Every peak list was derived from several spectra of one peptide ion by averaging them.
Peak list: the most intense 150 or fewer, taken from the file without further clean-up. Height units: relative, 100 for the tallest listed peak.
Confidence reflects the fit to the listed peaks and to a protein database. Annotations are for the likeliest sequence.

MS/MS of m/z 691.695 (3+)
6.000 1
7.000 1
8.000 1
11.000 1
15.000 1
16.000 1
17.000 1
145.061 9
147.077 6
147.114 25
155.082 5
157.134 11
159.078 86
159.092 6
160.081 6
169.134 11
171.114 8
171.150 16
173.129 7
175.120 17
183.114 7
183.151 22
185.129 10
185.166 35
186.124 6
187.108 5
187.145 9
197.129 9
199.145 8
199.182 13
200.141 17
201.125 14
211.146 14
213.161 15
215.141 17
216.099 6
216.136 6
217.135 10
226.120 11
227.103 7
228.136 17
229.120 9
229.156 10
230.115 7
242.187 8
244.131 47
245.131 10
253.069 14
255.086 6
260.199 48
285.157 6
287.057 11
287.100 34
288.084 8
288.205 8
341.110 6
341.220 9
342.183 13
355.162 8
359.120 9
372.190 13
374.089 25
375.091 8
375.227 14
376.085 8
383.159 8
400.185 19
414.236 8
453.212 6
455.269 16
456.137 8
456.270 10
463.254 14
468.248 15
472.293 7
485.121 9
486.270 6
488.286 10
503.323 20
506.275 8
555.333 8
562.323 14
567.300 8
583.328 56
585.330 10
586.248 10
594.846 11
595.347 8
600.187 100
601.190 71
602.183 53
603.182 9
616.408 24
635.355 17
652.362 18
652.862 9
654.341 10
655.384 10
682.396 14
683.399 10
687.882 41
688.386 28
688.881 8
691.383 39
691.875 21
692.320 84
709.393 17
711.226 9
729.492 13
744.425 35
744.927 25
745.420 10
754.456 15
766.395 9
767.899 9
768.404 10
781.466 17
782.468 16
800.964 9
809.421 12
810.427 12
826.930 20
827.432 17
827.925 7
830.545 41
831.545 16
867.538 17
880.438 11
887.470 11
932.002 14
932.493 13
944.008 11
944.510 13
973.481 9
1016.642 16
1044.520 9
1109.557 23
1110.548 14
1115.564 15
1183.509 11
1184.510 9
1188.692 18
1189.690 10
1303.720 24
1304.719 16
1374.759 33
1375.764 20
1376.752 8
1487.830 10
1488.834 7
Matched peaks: 147.114: y1 +K; 260.199: y2 +L; 375.227: y3 +D; 503.323: y4 +K; 616.408: y5 +I; 729.492: y6 +I; 830.545: y7 +T; 1016.642: y9 +SV; 1188.692: y11 +GD; 594.846: y11^2; 1303.720: y12 +D; 652.362: y12^2; 1374.759: y13 +A; 687.882: y13^2; 1487.830: y14 +L; 744.425: y14^2; 800.964: y15^2 +L; 944.008: y18^2 +N(deam)GN; 359.120: b4; 586.248: b6 +NL; 242.187: y2-H2O; 341.110: b4-H2O; 456.137: b5-NH3; 159.078: a2; 285.157: int(GNL); 287.100: int(N(deam)GN); 288.084: int(DGD); 341.220: int(NLL); 400.185: int(N(deam)GNL); 160.081: a2 M+1; 595.347: y11^2 M+1; 652.862: y12^2 M+1; 688.386: y13^2 M+1; 688.881: y13^2 M+2; 744.927: y14^2 M+1; 745.420: y14^2 M+2; 831.545: y7 M+1; 944.510: y18^2 M+1; 1189.690: y11 M+1; 1304.719: y12 M+1; 1375.764: y13 M+1; 1376.752: y13 M+2; 1488.834: y14 M+1
Potential peptides:
- DAN(deam)GNLLADGDSVTIIKDLK (probable, 95%)
Modifications: deamidation on N3
Molecular formula: C88H149N23O34
Calculated monoisotopic mass: 2072.0637 Da
Share of listed intensity explained: 34%
Bonds covered: 15 of 19
Organism: Escherichia coli
Order taken from the database: D1-A2, N3-G4, G10-D11, S12-V13

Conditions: Sample species: Escherichia coli. The fragmentation method was HCD.